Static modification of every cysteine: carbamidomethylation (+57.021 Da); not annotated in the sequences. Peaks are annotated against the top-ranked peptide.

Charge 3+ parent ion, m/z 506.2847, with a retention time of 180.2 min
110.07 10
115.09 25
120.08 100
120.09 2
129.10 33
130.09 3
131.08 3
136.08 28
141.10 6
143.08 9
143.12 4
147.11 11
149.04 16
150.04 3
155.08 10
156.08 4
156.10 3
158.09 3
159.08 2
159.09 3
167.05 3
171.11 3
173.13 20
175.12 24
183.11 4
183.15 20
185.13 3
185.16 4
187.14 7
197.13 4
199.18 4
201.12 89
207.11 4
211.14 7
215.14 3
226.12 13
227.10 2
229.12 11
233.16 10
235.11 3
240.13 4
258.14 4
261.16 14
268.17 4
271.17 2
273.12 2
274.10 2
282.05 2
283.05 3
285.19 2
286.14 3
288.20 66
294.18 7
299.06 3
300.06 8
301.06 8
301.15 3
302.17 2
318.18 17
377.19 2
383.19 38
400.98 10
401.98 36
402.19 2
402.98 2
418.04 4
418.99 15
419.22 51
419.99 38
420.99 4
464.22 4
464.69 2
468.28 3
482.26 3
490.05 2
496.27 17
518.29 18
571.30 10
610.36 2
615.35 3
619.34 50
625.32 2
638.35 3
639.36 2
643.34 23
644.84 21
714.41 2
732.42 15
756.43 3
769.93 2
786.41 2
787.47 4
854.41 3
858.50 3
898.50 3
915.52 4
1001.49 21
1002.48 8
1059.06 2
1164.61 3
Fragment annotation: 115.09 (a2) | 120.08 (Imm-F) | 129.10 (y1-H2O) | 130.09 (y1-NH3) | 131.08 (y2 2+) | 143.08 (b2) | 147.11 (y1) | 240.13 (b3) | 258.14 (int VTG) | 261.16 (y2) | 268.17 (int PLG) | 273.12 (int TGN) | 286.14 (int LGD) | 301.15 (y3-NH3) | 318.18 (y3) | 383.19 (int PLGD) | 402.19 (y4-NH3) | 419.22 (y4) | 496.27 (int PLGDL) | 518.29 (y5) | 619.34 (y6) | 638.35 (b7) | 639.36 (y12 2+) | 643.34 (int PLGDLF) | 714.41 (y7-H2O) | 732.42 (y7) | 898.50 (b9)
Candidates: {"AAPLGDLFITVTGNK": "good, 90%", "AAPLGDIFITVTGNK": "speculative, 5%"}
Mass alone cannot separate the I and L versions.
Formula: C69H113N17O21; Precursor error: +1.7 ppm; Matched intensity: 41%; Bond coverage: 10 of 14; Precursor neutral mass: 1515.832 Da; Termini: one end was not made by the enzyme

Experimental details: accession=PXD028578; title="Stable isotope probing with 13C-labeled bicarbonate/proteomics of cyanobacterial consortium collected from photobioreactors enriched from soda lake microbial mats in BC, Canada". Sample conditions: organism: cyanobacterial consortium (Candidatus Phormidium alkaliphilum with heterotrophic bacteria); material: cell pellet; treatment: 13C-bicarbonate (2% 13C); setting: stirred photobioreactor, 16:8 h light:dark. Protein digestion was performed with trypsin. The instrument in this experiment was Q Exactive; ions were fragmented by HCD.